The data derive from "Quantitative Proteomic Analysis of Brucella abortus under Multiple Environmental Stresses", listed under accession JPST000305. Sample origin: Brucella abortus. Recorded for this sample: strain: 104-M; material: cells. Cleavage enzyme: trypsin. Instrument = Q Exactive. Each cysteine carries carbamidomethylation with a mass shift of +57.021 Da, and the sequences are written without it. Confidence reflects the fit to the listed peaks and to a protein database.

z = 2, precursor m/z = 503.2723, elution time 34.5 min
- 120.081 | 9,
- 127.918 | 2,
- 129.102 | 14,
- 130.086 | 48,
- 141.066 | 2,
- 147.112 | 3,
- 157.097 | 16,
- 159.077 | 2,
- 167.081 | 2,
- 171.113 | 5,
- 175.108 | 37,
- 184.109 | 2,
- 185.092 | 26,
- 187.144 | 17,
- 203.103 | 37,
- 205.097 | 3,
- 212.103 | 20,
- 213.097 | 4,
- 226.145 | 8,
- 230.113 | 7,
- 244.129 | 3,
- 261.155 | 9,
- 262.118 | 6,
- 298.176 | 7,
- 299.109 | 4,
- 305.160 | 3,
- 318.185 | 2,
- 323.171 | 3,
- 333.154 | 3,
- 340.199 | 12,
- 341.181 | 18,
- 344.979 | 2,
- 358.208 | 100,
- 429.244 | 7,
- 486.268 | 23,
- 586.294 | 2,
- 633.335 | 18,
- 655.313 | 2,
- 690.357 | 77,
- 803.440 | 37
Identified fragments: 120.081 (imm. F); 129.102 (y1-H2O); 130.086 (y1-NH3); 147.112 (y1); 171.113 (IG internal); 175.108 (a2); 184.109 (PN-CO internal); 185.092 (b2-H2O); 203.103 (b2); 205.097 (GF internal); 212.103 (PN internal); 244.129 (y2-NH3); 261.155 (y2); 262.118 (GFG internal); 298.176 (b3-H2O); 333.154 (GFGA internal); 340.199 (y3-H2O); 341.181 (y3-NH3); 358.208 (y3); 429.244 (y4); 486.268 (y5); 633.335 (y6); 690.357 (y7); 803.440 (y8)
Candidates, best first:
  TTIGFGAPNK (very high)
Mods: none | Theoretical neutral mass: 1004.5291 Da | Explained intensity: 87% | Bonds covered: 8 of 9 | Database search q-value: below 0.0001 | Source protein: Transketolase (tkt, Q57BF3) | Location: 244-253 | Taxon: Brucella abortus | Observed mass: 1004.530 Da | Order taken from the database: none